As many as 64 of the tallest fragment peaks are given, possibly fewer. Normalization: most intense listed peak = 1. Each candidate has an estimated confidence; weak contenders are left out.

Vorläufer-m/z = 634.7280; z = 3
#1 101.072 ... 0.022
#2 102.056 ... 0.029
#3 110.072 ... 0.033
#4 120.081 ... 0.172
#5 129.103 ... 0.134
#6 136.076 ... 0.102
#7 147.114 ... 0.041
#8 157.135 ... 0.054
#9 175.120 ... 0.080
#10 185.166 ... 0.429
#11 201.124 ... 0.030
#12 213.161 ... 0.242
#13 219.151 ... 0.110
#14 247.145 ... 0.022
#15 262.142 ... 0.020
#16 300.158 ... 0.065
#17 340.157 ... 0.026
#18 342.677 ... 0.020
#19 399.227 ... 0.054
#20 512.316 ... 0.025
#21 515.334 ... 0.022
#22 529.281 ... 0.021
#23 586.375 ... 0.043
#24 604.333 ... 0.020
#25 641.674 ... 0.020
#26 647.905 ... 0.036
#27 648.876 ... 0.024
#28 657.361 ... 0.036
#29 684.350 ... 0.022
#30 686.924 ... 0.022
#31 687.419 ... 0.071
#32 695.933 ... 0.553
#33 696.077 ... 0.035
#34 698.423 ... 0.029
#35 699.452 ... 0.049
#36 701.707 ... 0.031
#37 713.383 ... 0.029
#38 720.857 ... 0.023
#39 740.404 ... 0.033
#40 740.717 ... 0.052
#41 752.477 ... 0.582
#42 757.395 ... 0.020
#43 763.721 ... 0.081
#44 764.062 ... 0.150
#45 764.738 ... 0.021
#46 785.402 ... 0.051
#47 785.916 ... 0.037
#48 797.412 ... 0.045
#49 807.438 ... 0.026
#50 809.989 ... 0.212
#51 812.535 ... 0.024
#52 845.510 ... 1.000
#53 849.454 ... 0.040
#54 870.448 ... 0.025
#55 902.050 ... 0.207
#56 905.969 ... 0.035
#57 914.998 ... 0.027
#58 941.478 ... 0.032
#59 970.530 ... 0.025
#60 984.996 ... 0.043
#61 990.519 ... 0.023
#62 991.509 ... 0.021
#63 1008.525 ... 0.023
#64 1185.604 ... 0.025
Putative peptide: VLADLPPREVLLAQVLR
Assignment confidence: very strong
Modified residues: none
Calculated monoisotopic mass: 1901.1462 Da
Error: +8.4 ppm
Explained intensity: 66%
Backbone bonds with an ion: 10 of 16
Organism: Acididesulfobacillus acetoxydans
Residues whose order the peaks leave open: P6-V10, Q14-L16
Matched peaks:
#1 101.072 ... 0.022 imm. Q
#2 102.056 ... 0.029 imm. E
#3 110.072 ... 0.033 ?
#4 120.081 ... 0.172 ?
#5 129.103 ... 0.134 ?
#6 136.076 ... 0.102 ?
#7 147.114 ... 0.041 ?
#8 157.135 ... 0.054 ?
#9 175.120 ... 0.080 y1
#10 185.166 ... 0.429 a2
#11 201.124 ... 0.030 ?
#12 213.161 ... 0.242 b2
#13 219.151 ... 0.110 ?
#14 247.145 ... 0.022 ?
#15 262.142 ... 0.020 ?
#16 300.158 ... 0.065 int(LAD)
#17 340.157 ... 0.026 ?
#18 342.677 ... 0.020 ?
#19 399.227 ... 0.054 b4
#20 512.316 ... 0.025 b5
#21 515.334 ... 0.022 y4
#22 529.281 ... 0.021 ?
#23 586.375 ... 0.043 y5
#24 604.333 ... 0.020 ?
#25 641.674 ... 0.020 ?
#26 647.905 ... 0.036 ?
#27 648.876 ... 0.024 ?
#28 657.361 ... 0.036 ?
#29 684.350 ... 0.022 ?
#30 686.924 ... 0.022 y12-H2O 2+
#31 687.419 ... 0.071 y12-NH3 2+
#32 695.933 ... 0.553 y12 2+
#33 696.077 ... 0.035 ?
#34 698.423 ... 0.029 ?
#35 699.452 ... 0.049 y6
#36 701.707 ... 0.031 ?
#37 713.383 ... 0.029 ?
#38 720.857 ... 0.023 ?
#39 740.404 ... 0.033 ?
#40 740.717 ... 0.052 ?
#41 752.477 ... 0.582 y13 2+
#42 757.395 ... 0.020 ?
#43 763.721 ... 0.081 ?
#44 764.062 ... 0.150 ?
#45 764.738 ... 0.021 ?
#46 785.402 ... 0.051 ?
#47 785.916 ... 0.037 ?
#48 797.412 ... 0.045 ?
#49 807.438 ... 0.026 ?
#50 809.989 ... 0.212 y14 2+
#51 812.535 ... 0.024 y7
#52 845.510 ... 1.000 y15 2+
#53 849.454 ... 0.040 ?
#54 870.448 ... 0.025 ?
#55 902.050 ... 0.207 y16 2+
#56 905.969 ... 0.035 ?
#57 914.998 ... 0.027 ?
#58 941.478 ... 0.032 ?
#59 970.530 ... 0.025 ?
#60 984.996 ... 0.043 ?
#61 990.519 ... 0.023 ?
#62 991.509 ... 0.021 ?
#63 1008.525 ... 0.023 ?
#64 1185.604 ... 0.025 ?

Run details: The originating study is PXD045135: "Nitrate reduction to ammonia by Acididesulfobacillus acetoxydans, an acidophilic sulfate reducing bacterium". The sample originates from Acididesulfobacillus acetoxydans. Sample details: strain: DSM 29876; material: cells; medium: anoxic basal medium with glycerol and yeast extract; time: mid-exponential phase; treatment: sulfate as electron acceptor (20 mM sulfate). Proteins were digested with trypsin. The mass spectrometer used was Orbitrap Exploris 480, with HCD as the fragmentation method.